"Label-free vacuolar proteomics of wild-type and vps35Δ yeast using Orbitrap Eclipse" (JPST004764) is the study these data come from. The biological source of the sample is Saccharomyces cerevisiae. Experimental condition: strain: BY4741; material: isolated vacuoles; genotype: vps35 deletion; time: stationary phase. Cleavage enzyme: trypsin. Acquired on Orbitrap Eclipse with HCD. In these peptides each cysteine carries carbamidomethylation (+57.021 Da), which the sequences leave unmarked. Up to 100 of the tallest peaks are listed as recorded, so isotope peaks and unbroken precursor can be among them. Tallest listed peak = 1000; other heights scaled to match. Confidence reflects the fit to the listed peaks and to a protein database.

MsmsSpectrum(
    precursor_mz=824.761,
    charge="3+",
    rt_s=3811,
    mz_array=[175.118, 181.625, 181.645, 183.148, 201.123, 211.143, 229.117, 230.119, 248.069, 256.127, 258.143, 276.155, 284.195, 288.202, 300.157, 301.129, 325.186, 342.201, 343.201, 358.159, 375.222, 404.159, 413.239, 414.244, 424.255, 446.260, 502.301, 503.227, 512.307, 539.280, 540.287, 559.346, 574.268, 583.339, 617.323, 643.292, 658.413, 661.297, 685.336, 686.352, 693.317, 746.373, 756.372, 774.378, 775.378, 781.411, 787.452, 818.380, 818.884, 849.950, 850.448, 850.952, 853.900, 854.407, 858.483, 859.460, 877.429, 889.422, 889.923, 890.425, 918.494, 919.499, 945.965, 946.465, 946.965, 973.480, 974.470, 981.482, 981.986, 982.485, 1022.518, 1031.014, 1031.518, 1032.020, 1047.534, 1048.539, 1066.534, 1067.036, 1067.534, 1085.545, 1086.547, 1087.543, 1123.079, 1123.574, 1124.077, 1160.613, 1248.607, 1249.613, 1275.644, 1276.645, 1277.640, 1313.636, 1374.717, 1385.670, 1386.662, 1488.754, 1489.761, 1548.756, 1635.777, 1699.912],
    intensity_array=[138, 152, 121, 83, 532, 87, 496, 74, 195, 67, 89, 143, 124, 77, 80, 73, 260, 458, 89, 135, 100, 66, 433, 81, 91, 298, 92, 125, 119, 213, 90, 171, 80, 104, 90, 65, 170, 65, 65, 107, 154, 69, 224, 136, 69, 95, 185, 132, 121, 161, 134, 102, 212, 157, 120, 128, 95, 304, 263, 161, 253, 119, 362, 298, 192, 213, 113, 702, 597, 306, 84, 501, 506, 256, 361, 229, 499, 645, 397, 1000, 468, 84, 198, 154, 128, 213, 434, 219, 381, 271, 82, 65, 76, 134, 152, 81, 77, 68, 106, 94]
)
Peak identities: [(276.155, "y(2)"), (375.222, "y(3)"), (446.260, "y(4)"), (559.346, "y(5)"), (658.413, "y(6)"), (787.452, "y(7)"), (918.494, "y(8)"), (1047.534, "y(9)"), (1160.613, "y(10)"), (1275.644, "y(11)"), (1374.717, "y(12)"), (1488.754, "y(13)"), (849.950, "y(15)^2"), (248.069, "b(2)"), (404.159, "b(4)"), (503.227, "b(5)"), (574.268, "b(6)"), (661.297, "b(7)"), (774.378, "b(8)"), (258.143, "y(2)-H2O"), (643.292, "b(7)-H2O"), (756.372, "b(8)-H2O"), (284.195, "int(VIA)"), (300.157, "int(AVE)"), (325.186, "int(PLN)"), (358.159, "int(DLE)"), (424.255, "int(PLNV)"), (539.280, "int(PLNVD)"), (540.287, "int(PLNVD) isotope"), (775.378, "b(8) isotope"), (850.448, "y(15)^2 isotope"), (850.952, "y(15)^2 2nd isotope"), (919.499, "y(8) isotope"), (1048.539, "y(9) isotope"), (1276.645, "y(11) isotope"), (1277.640, "y(11) 2nd isotope"), (1489.761, "y(13) isotope")]
Best hit: SCVGVASLPLNVDLEMEVIAVEK (0.99)
Modifications: only the fixed ones
Elemental formula: C107H182N26O36S2
Explained intensity: 28%
Backbone bonds with an ion: 18 of 22
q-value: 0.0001
Protein's organism: Saccharomyces cerevisiae
Stretches of unproven order: S1-C2, V3-G4, P9-L10, E22-K23
Further peaks fit a co-eluting peptide: DLLAVAIAASYHYPEIEDLVDR (3+, m/z 825.09): y(1) 175.118, b(2) 229.117, b(3) 342.201, b(4) 413.239, y(4) 502.301, b(5) 512.307, b(6) 583.339, y(5) 617.323, y(9) 1085.545, y(10) 1248.607, y(11) 1385.670